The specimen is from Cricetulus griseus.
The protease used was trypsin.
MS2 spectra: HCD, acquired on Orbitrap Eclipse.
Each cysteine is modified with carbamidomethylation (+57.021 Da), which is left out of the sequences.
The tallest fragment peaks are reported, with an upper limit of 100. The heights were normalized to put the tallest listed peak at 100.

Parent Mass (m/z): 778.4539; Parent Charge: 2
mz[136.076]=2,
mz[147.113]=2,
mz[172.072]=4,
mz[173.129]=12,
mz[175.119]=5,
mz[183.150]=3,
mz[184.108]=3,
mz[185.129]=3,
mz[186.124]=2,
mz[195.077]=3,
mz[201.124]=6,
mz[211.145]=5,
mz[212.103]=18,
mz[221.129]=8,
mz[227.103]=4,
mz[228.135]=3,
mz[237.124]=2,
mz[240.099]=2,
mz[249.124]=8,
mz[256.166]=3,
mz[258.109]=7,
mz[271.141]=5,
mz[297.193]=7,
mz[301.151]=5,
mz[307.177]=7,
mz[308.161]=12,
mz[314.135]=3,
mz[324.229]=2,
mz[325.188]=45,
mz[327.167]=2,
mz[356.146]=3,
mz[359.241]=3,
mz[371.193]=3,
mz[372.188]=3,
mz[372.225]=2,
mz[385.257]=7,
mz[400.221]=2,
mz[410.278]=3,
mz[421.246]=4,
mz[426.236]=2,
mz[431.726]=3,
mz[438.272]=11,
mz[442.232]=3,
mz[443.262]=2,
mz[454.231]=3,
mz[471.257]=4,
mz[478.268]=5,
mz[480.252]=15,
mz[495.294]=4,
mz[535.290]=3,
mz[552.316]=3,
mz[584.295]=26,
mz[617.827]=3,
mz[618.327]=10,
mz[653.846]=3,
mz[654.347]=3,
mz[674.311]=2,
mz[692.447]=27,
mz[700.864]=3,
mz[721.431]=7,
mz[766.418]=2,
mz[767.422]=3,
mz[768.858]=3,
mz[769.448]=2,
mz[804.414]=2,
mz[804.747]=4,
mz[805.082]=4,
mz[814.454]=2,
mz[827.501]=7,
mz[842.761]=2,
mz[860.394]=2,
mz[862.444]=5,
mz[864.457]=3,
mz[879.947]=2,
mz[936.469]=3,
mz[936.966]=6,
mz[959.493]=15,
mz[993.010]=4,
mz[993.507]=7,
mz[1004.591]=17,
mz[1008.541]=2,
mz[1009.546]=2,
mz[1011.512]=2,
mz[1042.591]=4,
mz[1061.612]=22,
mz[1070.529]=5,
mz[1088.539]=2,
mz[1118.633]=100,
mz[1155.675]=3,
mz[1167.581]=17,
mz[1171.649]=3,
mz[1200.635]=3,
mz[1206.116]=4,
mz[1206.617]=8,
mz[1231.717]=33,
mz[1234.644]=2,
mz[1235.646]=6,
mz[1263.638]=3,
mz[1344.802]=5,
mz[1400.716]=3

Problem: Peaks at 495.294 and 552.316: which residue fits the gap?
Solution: The step is 57.022; glycine (G) has residue mass 57.021 and matches it.

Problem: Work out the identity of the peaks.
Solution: y1 = 175.119; y3 = 385.257; y6 = 692.447; y9 = 1004.591; y10 = 1061.612; y11 = 1118.633; y12 = 1231.717; y13 = 1344.802; y14^2 = 721.431; b2 = 212.103; b3 = 325.188; b4 = 438.272; b5 = 495.294; b6 = 552.316; b9 = 864.457; b12 = 1171.649; b2-NH3 = 195.077; b3-H2O = 307.177; b3-NH3 = 308.161; b4-NH3 = 421.246; b5-NH3 = 478.268; b6-NH3 = 535.290; a2 = 184.108; a3 = 297.193; a4 = 410.278; precursor-H2O^2 = 769.448; int PL-CO = 183.150; int PL = 211.145; int IGG = 228.135; int PLI = 324.229

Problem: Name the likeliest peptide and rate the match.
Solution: NPLIGGPSQPPLPLR
Match confidence: 99%
Probably co-isolated: SLGNVINPDTIINGGKDPSKEPPYGADALR [z=4] - b2 = 201.124; y3 = 359.241; b4 = 372.188; b5 = 471.257; y8 = 862.444; y9 = 959.493; b10 = 1011.512; y10 = 1088.539; y13 = 1400.716